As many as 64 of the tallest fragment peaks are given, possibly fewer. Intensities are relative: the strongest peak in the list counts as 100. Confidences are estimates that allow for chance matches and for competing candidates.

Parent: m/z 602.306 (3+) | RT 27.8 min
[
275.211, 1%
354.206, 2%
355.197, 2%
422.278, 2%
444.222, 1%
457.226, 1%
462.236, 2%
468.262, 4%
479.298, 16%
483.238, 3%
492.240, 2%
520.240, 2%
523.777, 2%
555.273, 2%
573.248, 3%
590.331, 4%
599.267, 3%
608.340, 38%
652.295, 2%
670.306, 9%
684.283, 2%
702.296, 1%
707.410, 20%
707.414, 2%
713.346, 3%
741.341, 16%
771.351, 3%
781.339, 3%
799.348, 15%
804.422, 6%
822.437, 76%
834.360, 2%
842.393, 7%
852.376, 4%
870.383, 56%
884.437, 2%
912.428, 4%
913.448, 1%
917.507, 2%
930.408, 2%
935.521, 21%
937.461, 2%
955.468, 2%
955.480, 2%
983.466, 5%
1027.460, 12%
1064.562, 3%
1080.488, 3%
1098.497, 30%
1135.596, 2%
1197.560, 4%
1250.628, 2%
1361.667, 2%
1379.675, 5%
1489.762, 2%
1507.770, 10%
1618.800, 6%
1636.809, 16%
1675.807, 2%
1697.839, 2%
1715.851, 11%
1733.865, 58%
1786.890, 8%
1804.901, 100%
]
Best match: APEKEDAEIDVEGFKK
Posterior probability: 0.99
Theoretical neutral mass: 1803.8891 Da; Matched intensity: 89%; Backbone bonds with an ion: 14 of 15; Observed mass: 1803.896 Da; Order not fixed by the main ion series: none
Labelled peaks: y2 (275.211) | y6++ (354.206) | int PEK (355.197) | y3 (422.278) | int EIDV (457.226) | int EGFK (462.236) | y8++ (468.262) | y4 (479.298) | b9-H2O++ (483.238) | b9++ (492.240) | y9-H2O++ (523.777) | b5 (555.273) | y5-H2O (590.331) | int PEKED (599.267) | y5 (608.340) | b6-H2O (652.295) | b6 (670.306) | y6 (707.410) | a7 (713.346) | b7 (741.341) | y7-H2O (804.422) | y7 (822.437) | a8 (842.393) | b8-H2O (852.376) | b8 (870.383) | y8-H2O (917.507) | y8 (935.521) | a9 (955.480) | b9 (983.466) | y9 (1064.562) | b10-H2O (1080.488) | b10 (1098.497) | y10 (1135.596) | b11 (1197.560) | y11 (1250.628) | y12-H2O (1361.667) | y12 (1379.675) | y13-H2O (1489.762) | y13 (1507.770) | y14-H2O (1618.800) | y14 (1636.809) | y15-H2O (1715.851) | y15 (1733.865) | prec (1804.901)

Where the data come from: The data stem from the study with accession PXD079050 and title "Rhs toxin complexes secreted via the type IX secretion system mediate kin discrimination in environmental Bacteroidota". Taxon: Chryseobacterium nematophagum. The sample: material: culture supernatant (secreted proteins); genotype: wild type; time: overnight culture; extract: TCA precipitation. The enzyme used for digestion was trypsin. Instrument used: timsTOF HT.